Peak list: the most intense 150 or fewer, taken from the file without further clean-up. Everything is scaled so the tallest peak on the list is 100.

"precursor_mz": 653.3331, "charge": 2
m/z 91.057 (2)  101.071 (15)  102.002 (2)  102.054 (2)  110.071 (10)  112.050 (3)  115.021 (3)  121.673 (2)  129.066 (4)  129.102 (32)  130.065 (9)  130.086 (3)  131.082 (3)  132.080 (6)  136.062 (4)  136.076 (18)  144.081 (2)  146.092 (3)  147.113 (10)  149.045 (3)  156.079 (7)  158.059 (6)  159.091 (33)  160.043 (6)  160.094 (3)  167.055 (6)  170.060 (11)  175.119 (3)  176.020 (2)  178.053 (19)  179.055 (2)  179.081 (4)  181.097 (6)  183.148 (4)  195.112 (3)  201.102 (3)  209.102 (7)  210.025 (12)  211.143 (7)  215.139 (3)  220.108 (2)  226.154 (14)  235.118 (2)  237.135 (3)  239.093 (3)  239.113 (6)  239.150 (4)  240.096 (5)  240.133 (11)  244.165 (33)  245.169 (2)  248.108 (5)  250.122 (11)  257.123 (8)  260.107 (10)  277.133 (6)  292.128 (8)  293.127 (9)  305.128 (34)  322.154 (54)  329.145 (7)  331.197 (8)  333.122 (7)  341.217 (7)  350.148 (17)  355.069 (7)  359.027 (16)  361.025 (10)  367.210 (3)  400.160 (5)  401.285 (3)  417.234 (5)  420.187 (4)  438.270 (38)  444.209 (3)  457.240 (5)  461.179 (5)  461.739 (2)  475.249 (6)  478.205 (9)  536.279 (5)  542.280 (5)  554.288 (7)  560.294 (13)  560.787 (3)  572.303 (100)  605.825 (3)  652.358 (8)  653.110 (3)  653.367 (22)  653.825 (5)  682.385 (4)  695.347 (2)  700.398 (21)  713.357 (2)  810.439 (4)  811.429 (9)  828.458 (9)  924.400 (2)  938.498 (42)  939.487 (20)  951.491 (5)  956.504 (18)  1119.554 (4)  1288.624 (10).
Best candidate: WYQQKPGSSPK [99%]
Chemical formula: C60H88N16O17; Calculated mass: 1304.6513 Da; Precursor mass error: +0.2 ppm; Explained intensity: 54%; Measured neutral mass: 1304.652 Da; Order not shown by the fragments: G7-S8
Matched peaks:
101.071,Imm-Q
129.102,y(1)-H2O
130.086,y(1)-NH3
136.076,Imm-Y
147.113,y(1)
159.091,Imm-W
160.094,Imm-W isotope
226.154,y(2)-H2O
244.165,y(2)
245.169,y(2) isotope
257.123,internal-QQ
292.128,internal-YQ
322.154,a(2)
329.145,internal-PGSS
331.197,y(3)
350.148,b(2)
420.187,internal-YQQ
457.240,y(5)-H2O
461.179,b(3)-NH3
475.249,y(5)
478.205,b(3)
554.288,y(6)-H2O
560.294,y(10)++
572.303,y(6)
682.385,y(7)-H2O
700.398,y(7)
810.439,y(8)-H2O
811.429,y(8)-NH3
828.458,y(8)
938.498,y(9)-H2O
939.487,y(9)-NH3
956.504,y(9)

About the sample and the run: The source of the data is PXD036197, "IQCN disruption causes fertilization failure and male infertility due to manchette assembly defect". Material from Mus musculus was analysed. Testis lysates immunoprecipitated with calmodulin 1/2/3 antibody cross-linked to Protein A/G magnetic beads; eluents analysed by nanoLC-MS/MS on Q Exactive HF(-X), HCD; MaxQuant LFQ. Sample details: strain: C57BL/6J; material: testis; time: 8 weeks of age; extract: calmodulin immunoprecipitation eluate. Enzymatic digestion was performed using trypsin. Note that the instrument was Q Exactive HF. Fragment peaks have been charge-reduced to 1+ wherever their charge could be determined.